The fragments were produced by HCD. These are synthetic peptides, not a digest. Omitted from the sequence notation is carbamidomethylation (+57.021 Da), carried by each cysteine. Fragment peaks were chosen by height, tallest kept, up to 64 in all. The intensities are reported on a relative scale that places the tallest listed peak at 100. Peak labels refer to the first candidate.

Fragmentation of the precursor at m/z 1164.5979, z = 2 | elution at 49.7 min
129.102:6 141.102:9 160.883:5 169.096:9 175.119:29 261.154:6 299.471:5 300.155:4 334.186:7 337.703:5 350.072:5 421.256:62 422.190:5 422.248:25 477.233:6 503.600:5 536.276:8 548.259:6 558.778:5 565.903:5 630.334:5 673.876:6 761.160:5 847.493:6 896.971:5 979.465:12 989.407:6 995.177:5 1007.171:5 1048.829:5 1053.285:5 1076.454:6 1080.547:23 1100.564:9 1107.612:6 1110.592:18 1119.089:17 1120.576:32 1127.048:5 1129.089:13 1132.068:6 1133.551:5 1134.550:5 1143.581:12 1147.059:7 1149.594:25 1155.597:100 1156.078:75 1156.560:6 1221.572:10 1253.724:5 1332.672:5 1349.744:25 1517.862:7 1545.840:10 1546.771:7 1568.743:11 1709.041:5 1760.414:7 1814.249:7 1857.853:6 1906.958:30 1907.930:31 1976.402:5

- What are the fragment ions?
  m/z 175.119: y1 +R
m/z 421.256: y3 +FV
m/z 536.276: y4 +D
m/z 979.465: y8
m/z 1221.572: y11 +GAN
m/z 1568.743: y14 +SFL
m/z 1906.958: y17 +PQL
m/z 1080.547: y19++ +PR
m/z 1129.089: y20++ +P
m/z 169.096: b2 +AP
m/z 422.248: b4 +PR
m/z 847.493: b8
m/z 1107.612: b10 +FL
m/z 1349.744: b13 +GAN
m/z 1545.840: b15 +PV
m/z 896.971: b17++ +SC
m/z 1907.930: b18 +D
m/z 1120.576: y20-NH3++
m/z 630.334: b6-NH3
m/z 141.102: a2
m/z 1517.862: a15
m/z 1155.597: precursor-H2O++
m/z 1156.078: precursor-NH3++

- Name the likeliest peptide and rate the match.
  APPRPQLSFLGANPVSCDFVR
Certainty: 99%

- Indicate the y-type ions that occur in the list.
  y1, y3, y4, y8, y11, y14, y17, y19 and y20.

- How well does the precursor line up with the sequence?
  The calculated m/z equals 1164.5995; accordingly, the error equals -1.4 ppm.

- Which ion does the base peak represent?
  m/z 1155.597 represents precursor-H2O++, namely the whole peptide after loss of water.